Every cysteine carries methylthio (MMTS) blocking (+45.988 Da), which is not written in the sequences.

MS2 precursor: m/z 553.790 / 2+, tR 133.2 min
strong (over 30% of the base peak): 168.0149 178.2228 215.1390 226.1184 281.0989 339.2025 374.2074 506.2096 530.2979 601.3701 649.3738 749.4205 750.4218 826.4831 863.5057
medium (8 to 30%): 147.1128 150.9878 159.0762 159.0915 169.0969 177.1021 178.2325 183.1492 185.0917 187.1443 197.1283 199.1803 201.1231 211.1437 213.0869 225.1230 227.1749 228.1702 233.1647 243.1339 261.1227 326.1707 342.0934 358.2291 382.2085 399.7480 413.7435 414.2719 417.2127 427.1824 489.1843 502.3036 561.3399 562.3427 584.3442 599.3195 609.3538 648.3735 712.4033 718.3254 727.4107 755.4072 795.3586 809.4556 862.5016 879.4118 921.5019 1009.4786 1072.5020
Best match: VKPYLPQIC
Probability correct: 0.95
Calculated monoisotopic mass: 1105.5664 Da
Matched intensity: 35%
Cleavages seen: 4 of 8
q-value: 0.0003
Source protein: Splicing factor 3B subunit 1 (Sf3b1, Q99NB9)
Protein positions: 925-933
Taxon: Mus musculus
Observed mass: 1105.565 Da
Peaks accounted for:
m/z 168.0149: y1
m/z 281.0989: y2
m/z 506.2096: y4
m/z 879.4118: y7
m/z 228.1702: b2
m/z 601.3701: b5
m/z 826.4831: b7
m/z 413.7435: b7^2
m/z 489.1843: y4-NH3
m/z 211.1437: b2-NH3
m/z 584.3442: b5-NH3
m/z 809.4556: b7-NH3
m/z 339.2025: int LPQ
m/z 374.2074: int PYL
m/z 502.3036: int KPYL
m/z 599.3195: int PYLPQ
m/z 712.4033: int PYLPQI

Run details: Sample from Mus musculus. The sample: strain: TSGFP trophoblast stem cell line; material: trophoblast stem cells; genotype: Tbl1x-3xFlag overexpression; treatment: PD0325901; dose: 3 µM; extract: anti-FLAG co-immunoprecipitation of nuclear extract, on-bead digest; method: Orbitrap Fusion Lumos. The digestion used trypsin. Note that fragmentation was by HCD.